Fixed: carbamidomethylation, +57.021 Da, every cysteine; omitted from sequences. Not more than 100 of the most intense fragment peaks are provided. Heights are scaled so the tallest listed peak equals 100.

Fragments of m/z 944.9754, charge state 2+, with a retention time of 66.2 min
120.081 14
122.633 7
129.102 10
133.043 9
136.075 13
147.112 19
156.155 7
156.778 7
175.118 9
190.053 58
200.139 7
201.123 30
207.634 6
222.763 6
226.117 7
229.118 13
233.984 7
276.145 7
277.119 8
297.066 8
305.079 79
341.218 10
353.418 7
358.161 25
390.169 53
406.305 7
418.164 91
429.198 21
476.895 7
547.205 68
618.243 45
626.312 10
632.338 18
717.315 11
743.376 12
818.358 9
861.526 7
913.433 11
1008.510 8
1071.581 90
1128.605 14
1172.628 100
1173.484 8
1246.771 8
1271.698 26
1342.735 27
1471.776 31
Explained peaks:
  147.112 y(1)
  632.338 y(5)
  1071.581 y(9)
  1172.628 y(10)
  1271.698 y(11)
  1342.735 y(12)
  1471.776 y(13)
  190.053 b(1)
  305.079 b(2)
  418.164 b(3)
  547.205 b(4)
  618.243 b(5)
  717.315 b(6)
  818.358 b(7)
  129.102 y(1)-H2O
  743.376 y(6)-NH3
  390.169 a(3)
  201.123 internal VT
  229.118 internal DI
  358.161 internal DIE
  429.198 internal DIEA
  626.312 internal PTLQGE
Sequences that fit: {"[+42.0106]-M[+15.9949]DIEAVTPTLQGEWIK": 0.99}
PTMs: acetylation on the N-terminus and oxidation on M1; Matched intensity: 80%; Bond coverage: 9 of 15; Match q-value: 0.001; Residues the ladder does not order: P8-Q11, G12-I15

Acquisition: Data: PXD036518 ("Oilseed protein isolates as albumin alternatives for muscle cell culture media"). Sample details: organism: Brassica napus; material: rapeseed protein isolate; extract: alkaline extraction, acid precipitation, soluble at pH 7.2, ultrafiltration 3 kDa. Cleaved with trypsin. Spectra from Orbitrap Exploris 480, fragmentation method HCD.